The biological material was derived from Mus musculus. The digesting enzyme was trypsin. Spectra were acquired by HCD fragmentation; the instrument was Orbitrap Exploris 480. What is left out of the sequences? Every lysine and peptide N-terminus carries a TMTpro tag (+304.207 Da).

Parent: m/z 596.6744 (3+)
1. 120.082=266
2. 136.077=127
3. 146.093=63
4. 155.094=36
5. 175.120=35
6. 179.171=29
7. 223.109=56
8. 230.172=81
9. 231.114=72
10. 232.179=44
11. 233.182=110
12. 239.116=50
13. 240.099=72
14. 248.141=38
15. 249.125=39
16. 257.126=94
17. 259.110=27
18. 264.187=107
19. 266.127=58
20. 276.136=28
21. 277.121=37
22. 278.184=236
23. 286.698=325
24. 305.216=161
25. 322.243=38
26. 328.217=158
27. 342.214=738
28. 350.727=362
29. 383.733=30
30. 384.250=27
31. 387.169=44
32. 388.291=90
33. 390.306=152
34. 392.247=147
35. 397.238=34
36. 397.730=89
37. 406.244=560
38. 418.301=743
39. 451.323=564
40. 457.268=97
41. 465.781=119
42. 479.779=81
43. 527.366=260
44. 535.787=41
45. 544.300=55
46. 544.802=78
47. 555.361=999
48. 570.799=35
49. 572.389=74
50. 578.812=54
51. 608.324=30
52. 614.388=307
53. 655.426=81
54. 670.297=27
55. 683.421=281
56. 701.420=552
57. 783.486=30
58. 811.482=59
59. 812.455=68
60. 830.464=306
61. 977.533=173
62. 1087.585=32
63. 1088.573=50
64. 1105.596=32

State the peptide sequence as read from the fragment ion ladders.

A neutral mass of 1787.001 Da follows from the precursor at m/z 596.6744 with charge 3+.

We read the y series from the C-terminus, starting from water plus a proton (19.018):
y1 451.323: +432.305 = K(+304.21)
y2 614.388: +163.065 = Y
y3 701.420: +87.032 = S
y4 830.464: +129.044 = E
y5 977.533: +147.069 = F
y6 1105.596: +128.063 = Q
Step from the last y ion to MH+: 682.41 = a stretch that the mass alone does not identify

The b-ion series, read from the N-terminus, with a start of 1.007 (one proton):
b1 418.301: +417.294 = L/I with the terminal +304.21
b2 555.361: +137.060 = H
b3 683.421: +128.060 = Q
b4 811.482: +128.061 = Q
b6 1087.585: +276.103 = a gap (could be E + F, in either order)
Step from the final b ion to the whole peptide (MH+ - H2O): 682.41 = a stretch that the mass alone does not identify

LHQQFESYK is the matched peptide, and its calculated mass is 1786.986 Da. The masses do not tell L from I, so that choice is not read from the ladders.

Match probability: 99%
Matched peaks: 120.082 (immonium F), 136.077 (immonium Y), 248.141 (internal-QF-28), 249.125 (internal-FE-28), 257.126 (internal-QQ), 259.110 (internal-FE-18), 266.127 (internal-HQ), 276.136 (internal-QF), 277.121 (internal-FE), 278.184 (b2^2+), 305.216 (tag ion), 342.214 (b3^2+), 390.306 (a1), 397.238 (b4-18^2+), 397.730 (b4-17^2+), 406.244 (b4^2+), 418.301 (b1), 451.323 (y1), 479.779 (b5^2+), 527.366 (a2), 535.787 (b6-17^2+), 544.300 (b6^2+), 555.361 (b2), 578.812 (b7-18^2+), 608.324 (y7-18^2+), 614.388 (y2), 655.426 (a3), 683.421 (b3), 701.420 (y3), 783.486 (a4), 811.482 (b4), 812.455 (y4-18), 830.464 (y4), 977.533 (y5), 1087.585 (b6), 1088.573 (y6-17), 1105.596 (y6)